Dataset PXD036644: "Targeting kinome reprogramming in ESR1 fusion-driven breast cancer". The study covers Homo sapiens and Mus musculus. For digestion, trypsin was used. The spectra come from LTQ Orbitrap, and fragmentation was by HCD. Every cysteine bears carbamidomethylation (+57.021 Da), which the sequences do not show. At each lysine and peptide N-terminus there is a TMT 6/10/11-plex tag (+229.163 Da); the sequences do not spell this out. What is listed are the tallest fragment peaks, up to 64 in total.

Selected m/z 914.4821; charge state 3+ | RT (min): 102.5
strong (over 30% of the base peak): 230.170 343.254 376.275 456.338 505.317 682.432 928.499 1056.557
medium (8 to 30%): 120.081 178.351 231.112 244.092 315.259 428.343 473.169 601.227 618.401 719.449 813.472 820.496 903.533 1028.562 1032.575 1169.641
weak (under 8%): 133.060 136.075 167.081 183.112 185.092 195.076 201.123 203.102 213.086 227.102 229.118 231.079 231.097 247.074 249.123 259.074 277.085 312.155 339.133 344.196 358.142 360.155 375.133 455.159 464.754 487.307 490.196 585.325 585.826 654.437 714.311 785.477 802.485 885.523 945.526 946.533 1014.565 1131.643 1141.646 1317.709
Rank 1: LIPEMDQIFTEVEM[+15.9949]TTLEK [99%]
Chemical formula: C116[13C]8H203N23[15N]2O39S2 | Precursor mass error: -2.8 ppm | Bond coverage: 12 of 18 | Stretches of unproven order: P3-E4, F9-M14
Assignments: F immonium at 120.081 | internal TT-H2O at 185.092 | internal EV-CO at 201.123 | internal TT at 203.102 | internal TE-H2O at 213.086 | internal PE at 227.102 | internal EV at 229.118 | whole tag at 230.170 | internal TE at 231.097 | internal FT-H2O at 231.112 | internal DQ at 244.092 | internal MD at 247.074 | internal FT at 249.123 | internal EM[+15.9949]-H2O at 259.074 | internal EM[+15.9949] at 277.085 | a1 at 315.259 | b1 at 343.254 | internal PEM at 358.142 | internal MDQ at 375.133 | y1 at 376.275 | a2 at 428.343 | b2 at 456.338 | internal PEMD at 473.169 | y2-H2O at 487.307 | y2 at 505.317 | internal PEMDQ at 601.227 | y3 at 618.401 | a4 at 654.437 | b4 at 682.432 | internal PEMDQI at 714.311 | y4 at 719.449 | a5 at 785.477 | y5-H2O at 802.485 | b5 at 813.472 | y5 at 820.496 | y6-CH4SO at 903.533 | b6 at 928.499 | a7 at 1028.562 | y7-CH4SO at 1032.575 | b7 at 1056.557 | y8-CH4SO at 1131.643 | a8 at 1141.646 | b8 at 1169.641